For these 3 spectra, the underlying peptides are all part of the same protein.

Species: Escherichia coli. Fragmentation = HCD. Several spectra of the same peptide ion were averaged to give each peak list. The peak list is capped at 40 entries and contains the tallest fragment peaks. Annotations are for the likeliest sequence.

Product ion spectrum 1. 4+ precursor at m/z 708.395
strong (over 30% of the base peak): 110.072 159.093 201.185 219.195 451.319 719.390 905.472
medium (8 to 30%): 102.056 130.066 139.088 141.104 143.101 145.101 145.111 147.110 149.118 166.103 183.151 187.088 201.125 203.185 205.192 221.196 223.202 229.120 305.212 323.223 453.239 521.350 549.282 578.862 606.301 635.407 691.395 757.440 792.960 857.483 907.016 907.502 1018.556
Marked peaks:
m/z 102.056: immonium E
m/z 159.093: immonium W
m/z 201.125: VE-CO internal
m/z 229.120: VE internal
m/z 305.212: tag ion
m/z 451.319: y1
m/z 521.350: y4²⁺
m/z 549.282: b2
m/z 578.862: y5²⁺
m/z 606.301: b3
m/z 635.407: y6²⁺
m/z 691.395: a4
m/z 719.390: b4
m/z 757.440: y8²⁺
m/z 792.960: y9²⁺
m/z 857.483: y10²⁺
m/z 905.472: b5
m/z 907.016: y11²⁺
m/z 1018.556: b6
Call: [iTRAQ8plex]-EN[Deamidated]GLWIVEAEDIDTGK[iTRAQ8plex]K[iTRAQ8plex]
Match confidence: 99%

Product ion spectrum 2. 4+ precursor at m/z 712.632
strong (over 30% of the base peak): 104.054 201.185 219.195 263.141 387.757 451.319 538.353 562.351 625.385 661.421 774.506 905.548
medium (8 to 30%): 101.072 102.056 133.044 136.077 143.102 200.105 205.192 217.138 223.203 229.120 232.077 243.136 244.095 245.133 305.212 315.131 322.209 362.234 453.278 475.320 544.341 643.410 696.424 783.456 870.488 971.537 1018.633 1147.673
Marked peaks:
m/z 101.072: immonium Q
m/z 102.056: immonium E
m/z 104.054: immonium M
m/z 133.044: immonium C(cam)
m/z 200.105: AQ internal
m/z 217.138: LM-CO internal
m/z 229.120: DL internal
m/z 232.077: AC[Carbamidomethyl] internal
m/z 243.136: LE internal
m/z 244.095: QD internal
m/z 245.133: LM internal
m/z 305.212: tag ion
m/z 315.131: AQD internal
m/z 362.234: b1
m/z 451.319: y1
m/z 475.320: b2
m/z 538.353: y2
m/z 544.341: b3-H2O
m/z 562.351: b3
m/z 625.385: y3
m/z 643.410: b4-H2O
m/z 661.421: b4
m/z 696.424: y4
m/z 774.506: b5
m/z 783.456: y5
m/z 870.488: y6
m/z 905.548: b6
m/z 971.537: y7
m/z 1018.633: b7
m/z 1147.673: b8
Call: [iTRAQ8plex]-GLSVLMLEAQDLAC[Carbamidomethyl]ATSSASSK[iTRAQ8plex]
Match confidence: 99%

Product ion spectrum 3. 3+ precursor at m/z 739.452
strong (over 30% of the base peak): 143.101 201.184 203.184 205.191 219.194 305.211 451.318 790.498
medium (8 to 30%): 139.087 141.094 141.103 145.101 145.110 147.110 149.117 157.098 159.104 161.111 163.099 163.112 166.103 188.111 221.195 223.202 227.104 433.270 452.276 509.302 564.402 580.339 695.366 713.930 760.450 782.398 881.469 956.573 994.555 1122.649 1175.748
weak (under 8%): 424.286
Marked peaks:
m/z 305.211: tag ion
m/z 424.286: a1
m/z 451.318: y1
m/z 452.276: b1
m/z 509.302: b2
m/z 564.402: y2
m/z 580.339: b3
m/z 695.366: b4
m/z 713.930: b8²⁺
m/z 782.398: b5
m/z 790.498: y4
m/z 881.469: b6
m/z 994.555: b7
Call: [iTRAQ8plex]-FGAN[Deamidated]SVLK[iTRAQ8plex]PEIK[iTRAQ8plex]
Match confidence: 99%

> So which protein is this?
Aerobic glycerol-3-phosphate dehydrogenase (glpD, P13035).

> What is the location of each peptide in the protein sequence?
GLSVLMLEAQDLACATSSASSK (26-47), FGANSVLKPEIK (125-136), ENGLWIVEAEDIDTGKK (178-194).

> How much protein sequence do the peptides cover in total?
51 out of 501 residues (10%).